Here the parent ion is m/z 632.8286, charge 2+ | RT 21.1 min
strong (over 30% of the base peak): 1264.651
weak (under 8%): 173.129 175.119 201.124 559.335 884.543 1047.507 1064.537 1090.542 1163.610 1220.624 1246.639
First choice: TVSSTTEVRER (prob. 90%)
Chemical formula: C50H89N17O21 | Intensity explained: 89% | Source protein: Protein phosphatase 1 regulatory subunit 12A (PPP1R12A, O14974) | Organism: Homo sapiens | Neutral mass: 1263.643 Da
Explained peaks: 173.129: a2, 175.119: y1, 201.124: b2, 559.335: y4, 1047.507: y9-NH3, 1064.537: y9, 1090.542: b10, 1163.610: y10, 1264.651: p

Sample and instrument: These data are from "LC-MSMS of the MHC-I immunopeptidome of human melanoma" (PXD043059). Organism(s): Homo sapiens. Conditions of this sample: extract: MHC class I immunoprecipitated peptides. No protease was used to prepare these peptides. Instrument used: orbitrap.